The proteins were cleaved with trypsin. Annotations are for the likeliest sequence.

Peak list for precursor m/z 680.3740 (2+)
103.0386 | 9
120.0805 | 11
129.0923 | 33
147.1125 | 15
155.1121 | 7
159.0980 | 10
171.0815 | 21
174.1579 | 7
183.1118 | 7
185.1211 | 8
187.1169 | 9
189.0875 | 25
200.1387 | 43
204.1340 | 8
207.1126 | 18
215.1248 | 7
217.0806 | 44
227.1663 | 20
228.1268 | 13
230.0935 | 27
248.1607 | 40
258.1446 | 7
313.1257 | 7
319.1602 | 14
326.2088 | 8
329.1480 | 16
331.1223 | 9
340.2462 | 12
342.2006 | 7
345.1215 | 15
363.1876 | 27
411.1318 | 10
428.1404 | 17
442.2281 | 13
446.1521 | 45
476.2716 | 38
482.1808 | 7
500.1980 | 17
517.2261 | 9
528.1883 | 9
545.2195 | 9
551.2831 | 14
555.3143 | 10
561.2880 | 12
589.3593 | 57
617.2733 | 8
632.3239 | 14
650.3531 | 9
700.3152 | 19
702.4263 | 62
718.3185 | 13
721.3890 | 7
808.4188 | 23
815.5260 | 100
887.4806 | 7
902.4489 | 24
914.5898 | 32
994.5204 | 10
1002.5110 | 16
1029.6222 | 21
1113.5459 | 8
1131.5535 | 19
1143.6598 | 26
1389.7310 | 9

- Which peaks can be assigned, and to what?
  147.1125 [y1]; 248.1607 [y2]; 363.1876 [y3]; 476.2716 [y4]; 589.3593 [y5]; 815.5260 [y7]; 914.5898 [y8]; 1029.6222 [y9]; 1143.6598 [y10]; 217.0806 [b2]; 331.1223 [b3]; 446.1521 [b4]; 545.2195 [b5]; 428.1404 [b4-H2O]; 528.1883 [b5-NH3]; 189.0875 [a2]; 517.2261 [a5]; 329.1480 [internal-NDV]; 342.2006 [internal-ILD]; 442.2281 [internal-NDVL]

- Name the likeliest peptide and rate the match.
  TDNDVLIILDTK
Confidence in the match: high